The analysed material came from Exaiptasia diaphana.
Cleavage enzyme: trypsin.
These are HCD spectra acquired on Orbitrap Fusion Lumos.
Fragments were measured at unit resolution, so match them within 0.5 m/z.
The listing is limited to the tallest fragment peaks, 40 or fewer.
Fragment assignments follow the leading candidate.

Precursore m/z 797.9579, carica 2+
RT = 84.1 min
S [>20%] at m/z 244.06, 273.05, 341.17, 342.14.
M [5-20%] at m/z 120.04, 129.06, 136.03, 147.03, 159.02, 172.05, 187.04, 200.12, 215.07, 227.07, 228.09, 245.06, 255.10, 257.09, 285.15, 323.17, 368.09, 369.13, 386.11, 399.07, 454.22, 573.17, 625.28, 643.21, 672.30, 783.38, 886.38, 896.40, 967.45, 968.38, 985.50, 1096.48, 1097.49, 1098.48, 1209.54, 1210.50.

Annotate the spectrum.
- y1 +K, 147.03
- y2 +P, 244.06
- y3 +P, 341.17
- y4 +I, 454.22
- y7 +DTI, 783.38
- y8 +L, 896.40
- y9 +A, 967.45
- y10 +E, 1096.48
- y11 +L, 1209.54
- b2 +GN, 172.05
- b3 +T, 273.05
- b4 +L, 386.11
- y1-H2O, 129.06
- y2-NH3, 227.07
- y3-H2O, 323.17
- b3-H2O, 255.10
- b4-H2O, 368.09
- y10 M+1, 1097.49
- y11 M+1, 1210.50

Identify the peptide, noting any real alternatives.
GNTLLEALDTIIPPK [0.99]

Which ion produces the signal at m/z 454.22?
The peak at m/z 454.22 is the ion y4, which here means the last 4 residues (IPPK), charge 1+.

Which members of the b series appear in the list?
b2, b3 and b4.

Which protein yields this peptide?
Elongation factor 1-alpha (A0A913XGE3), residues 234 to 248.